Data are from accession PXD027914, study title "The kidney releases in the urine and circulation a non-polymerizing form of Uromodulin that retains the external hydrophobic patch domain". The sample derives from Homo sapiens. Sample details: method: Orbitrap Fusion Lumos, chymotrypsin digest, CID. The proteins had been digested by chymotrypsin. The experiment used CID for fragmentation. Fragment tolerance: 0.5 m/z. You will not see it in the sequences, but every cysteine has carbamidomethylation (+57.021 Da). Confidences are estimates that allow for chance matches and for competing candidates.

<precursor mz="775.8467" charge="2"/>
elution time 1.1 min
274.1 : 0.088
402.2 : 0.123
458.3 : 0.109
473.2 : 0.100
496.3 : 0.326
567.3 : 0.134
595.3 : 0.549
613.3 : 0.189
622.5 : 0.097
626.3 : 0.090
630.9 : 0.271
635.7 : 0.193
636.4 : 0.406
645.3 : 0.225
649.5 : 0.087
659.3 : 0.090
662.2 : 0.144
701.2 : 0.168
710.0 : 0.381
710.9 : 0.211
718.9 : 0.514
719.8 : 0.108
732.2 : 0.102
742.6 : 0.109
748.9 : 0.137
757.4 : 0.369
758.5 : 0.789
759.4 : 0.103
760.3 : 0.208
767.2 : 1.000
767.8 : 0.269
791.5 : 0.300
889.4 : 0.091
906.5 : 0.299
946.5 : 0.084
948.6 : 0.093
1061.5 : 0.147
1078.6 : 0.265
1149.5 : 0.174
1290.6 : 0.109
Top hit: LCQAGDDSNSNKKN (prob. 0.99)
Calculated mass: 1549.6791 Da | Error: -0.2 ppm | Cleavage: one end was not made by the enzyme
Ion assignments:
767.2	prec-H2O²⁺
710.0	b13²⁺
791.5	y7
906.5	y8
1078.6	y10
645.3	b6
760.3	b7
1149.5	y11
1061.5	y10-NH3
402.2	b3
1290.6	b12
473.2	b4
889.4	y8-NH3
274.1	b2